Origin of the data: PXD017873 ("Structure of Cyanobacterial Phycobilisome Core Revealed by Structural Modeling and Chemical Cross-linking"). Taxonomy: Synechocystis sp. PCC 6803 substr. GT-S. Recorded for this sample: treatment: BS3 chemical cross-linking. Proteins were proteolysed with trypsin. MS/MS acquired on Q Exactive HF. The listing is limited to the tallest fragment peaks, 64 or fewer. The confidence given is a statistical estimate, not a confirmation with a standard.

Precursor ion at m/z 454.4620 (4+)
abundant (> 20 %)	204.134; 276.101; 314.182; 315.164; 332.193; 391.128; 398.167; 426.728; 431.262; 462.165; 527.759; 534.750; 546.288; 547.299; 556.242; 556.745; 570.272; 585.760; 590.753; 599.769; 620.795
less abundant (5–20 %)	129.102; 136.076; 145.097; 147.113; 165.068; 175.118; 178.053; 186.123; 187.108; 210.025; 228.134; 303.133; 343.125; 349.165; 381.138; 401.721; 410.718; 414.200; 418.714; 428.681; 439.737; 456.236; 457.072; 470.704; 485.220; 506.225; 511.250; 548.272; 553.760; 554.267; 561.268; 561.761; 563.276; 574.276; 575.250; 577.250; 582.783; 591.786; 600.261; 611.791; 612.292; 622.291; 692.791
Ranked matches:
1) M[+15.9949]QDAITAVINSADVQGK with a calcium ion in place of two protons (+37.947 Da); the site is not settled (confidence 90%)
Protein's organism: Synechocystis sp.
Measured neutral mass: 1813.819 Da
Ion assignments: 129.102 (y1-H2O); 147.113 (y1); 186.123 (y2-H2O); 187.108 (y2-NH3); 204.134 (y2); 228.134 (internal IN); 276.101 (b2); 314.182 (y3-H2O); 315.164 (y3-NH3); 332.193 (y3); 391.128 (b3); 398.167 (b4-CH4SO); 428.681 (y8++); 431.262 (y4); 462.165 (b4); 485.220 (y9++); 511.250 (b5-CH4SO); 534.750 (y10++); 561.268 (y11-H2O++); 561.761 (y11-NH3++); 570.272 (y11++); 575.250 (b5); 611.791 (y12-H2O++); 612.292 (y12-H2O++ M+1); 620.795 (y12++)